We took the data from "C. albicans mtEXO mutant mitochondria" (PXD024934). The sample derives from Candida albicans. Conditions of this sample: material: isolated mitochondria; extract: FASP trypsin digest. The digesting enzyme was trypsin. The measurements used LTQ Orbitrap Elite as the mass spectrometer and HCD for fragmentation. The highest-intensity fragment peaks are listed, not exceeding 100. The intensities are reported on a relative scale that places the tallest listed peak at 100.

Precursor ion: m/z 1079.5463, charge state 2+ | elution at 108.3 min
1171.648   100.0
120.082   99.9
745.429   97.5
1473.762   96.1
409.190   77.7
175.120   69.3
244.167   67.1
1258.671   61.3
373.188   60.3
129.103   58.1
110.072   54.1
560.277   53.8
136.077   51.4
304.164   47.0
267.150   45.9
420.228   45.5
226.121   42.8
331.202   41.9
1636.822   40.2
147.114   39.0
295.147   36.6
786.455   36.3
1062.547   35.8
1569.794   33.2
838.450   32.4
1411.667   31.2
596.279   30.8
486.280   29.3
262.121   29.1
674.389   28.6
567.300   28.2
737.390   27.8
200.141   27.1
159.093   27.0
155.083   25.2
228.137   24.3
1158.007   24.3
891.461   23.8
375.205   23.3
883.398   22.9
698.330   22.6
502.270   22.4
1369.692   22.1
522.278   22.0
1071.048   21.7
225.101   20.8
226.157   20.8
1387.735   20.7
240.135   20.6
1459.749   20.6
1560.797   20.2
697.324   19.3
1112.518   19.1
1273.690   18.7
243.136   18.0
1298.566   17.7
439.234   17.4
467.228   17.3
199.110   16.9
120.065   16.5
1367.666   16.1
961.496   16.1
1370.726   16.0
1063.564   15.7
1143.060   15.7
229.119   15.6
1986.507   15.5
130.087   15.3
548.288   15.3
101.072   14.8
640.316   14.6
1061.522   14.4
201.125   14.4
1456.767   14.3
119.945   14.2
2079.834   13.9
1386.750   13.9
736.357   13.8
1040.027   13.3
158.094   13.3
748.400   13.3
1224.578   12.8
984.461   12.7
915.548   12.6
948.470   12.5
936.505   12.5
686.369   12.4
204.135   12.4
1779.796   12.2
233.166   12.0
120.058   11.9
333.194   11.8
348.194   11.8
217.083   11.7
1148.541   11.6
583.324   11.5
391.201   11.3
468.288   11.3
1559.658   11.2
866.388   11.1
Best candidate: FFNLYSQSPLATDEELKR - 0.99
Precursor error: +1.8 ppm
Cleavages seen: 11 of 17
Protein's organism: Candida albicans
Peak assignments:
Q immonium 101.072
F immonium 120.082
Y immonium 136.077
y1-NH3 158.094
y1 175.120
a2 267.150
b2 295.147
int(FNL) 375.205
int(NLY) 391.201
b3 409.190
b4 522.278
y5 674.389
y13 2+ 737.390
b7-NH3 883.398
y8 961.496
precursor-NH3 2+ 1071.048
y10 1171.648
y11 1258.671
b12 1369.692
y12 1386.750
y13-NH3 1456.767
y13 1473.762
y14 1636.822